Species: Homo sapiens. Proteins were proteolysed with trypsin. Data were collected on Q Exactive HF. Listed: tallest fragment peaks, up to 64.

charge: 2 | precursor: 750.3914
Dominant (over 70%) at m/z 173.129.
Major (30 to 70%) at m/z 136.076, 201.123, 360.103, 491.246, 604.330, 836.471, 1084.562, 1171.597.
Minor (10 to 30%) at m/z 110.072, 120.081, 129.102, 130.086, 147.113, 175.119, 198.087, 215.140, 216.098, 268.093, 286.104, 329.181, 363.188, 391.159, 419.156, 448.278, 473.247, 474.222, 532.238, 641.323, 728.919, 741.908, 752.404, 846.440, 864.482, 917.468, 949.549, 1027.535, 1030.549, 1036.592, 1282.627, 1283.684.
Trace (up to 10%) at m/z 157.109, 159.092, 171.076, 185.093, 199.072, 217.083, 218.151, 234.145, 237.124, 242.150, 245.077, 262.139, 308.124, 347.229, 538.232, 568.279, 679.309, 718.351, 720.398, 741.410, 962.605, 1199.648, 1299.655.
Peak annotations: y1 147.11 | y2 262.14 | y3 363.19 | y4 491.25 | y5 604.33 | y7 864.48 | y8 1027.54 | y9 1084.56 | y10 1171.60 | y11 1299.66 | b2 201.12 | b3 329.18 | y1-H2O 129.10 | y1-NH3 130.09 | y4-NH3 474.22 | y11-NH3 1282.63 | y11-H2O++ 641.32 | a2 173.13 | internal QS-H2O 198.09 | internal TD-H2O 199.07 | internal QS 216.10 | internal TD 217.08 | internal LQ 242.15 | internal SGY 308.12 | immonium F 120.08 | immonium Y 136.08
Putative peptide: SLQSGYLFIQTDK (prob. 99%)
Mods: none
Chemical formula: C68H106N16O22
Mass error: +1.0 ppm
Bonds covered: 10 of 12
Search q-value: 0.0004
Residues the ladder does not order: S1-L2, L7-F8